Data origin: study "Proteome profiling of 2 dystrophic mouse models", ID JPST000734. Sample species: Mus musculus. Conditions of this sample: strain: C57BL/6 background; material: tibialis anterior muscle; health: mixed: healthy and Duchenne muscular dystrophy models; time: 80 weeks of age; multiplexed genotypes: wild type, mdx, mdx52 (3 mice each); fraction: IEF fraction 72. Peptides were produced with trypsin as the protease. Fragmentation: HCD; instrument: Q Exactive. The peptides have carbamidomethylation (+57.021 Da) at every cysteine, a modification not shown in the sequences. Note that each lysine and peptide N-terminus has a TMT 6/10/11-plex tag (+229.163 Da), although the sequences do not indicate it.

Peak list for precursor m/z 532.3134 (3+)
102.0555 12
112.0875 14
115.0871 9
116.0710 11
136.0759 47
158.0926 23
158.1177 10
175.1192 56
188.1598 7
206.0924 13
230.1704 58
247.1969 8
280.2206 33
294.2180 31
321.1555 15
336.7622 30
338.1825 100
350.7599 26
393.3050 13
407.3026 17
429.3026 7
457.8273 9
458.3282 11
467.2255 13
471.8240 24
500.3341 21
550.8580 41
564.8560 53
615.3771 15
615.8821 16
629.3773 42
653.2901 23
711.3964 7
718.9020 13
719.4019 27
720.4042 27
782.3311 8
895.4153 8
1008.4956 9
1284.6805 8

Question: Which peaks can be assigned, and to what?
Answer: y1 +R at 175.1192; y2 +Y at 338.1825; y3 +E at 467.2255; y5 +GE at 653.2901; y6 +E at 782.3311; y7 +L at 895.4153; y8 +L at 1008.4956; b1(2+) +K at 294.2180; b2(2+) +L at 350.7599; b3(2+) +L at 407.3026; b4(2+) +E at 471.8240; b5(2+) +G at 500.3341; b6(2+) +E at 564.8560; b7(2+) +E at 629.3773; y1-NH3 at 158.0926; y2-NH3 at 321.1555; immonium E at 102.0555; immonium R-NH3 at 112.0875; immonium Y at 136.0759; whole tag at 230.1704

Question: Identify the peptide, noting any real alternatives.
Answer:
* KLLEGEEYR [99%]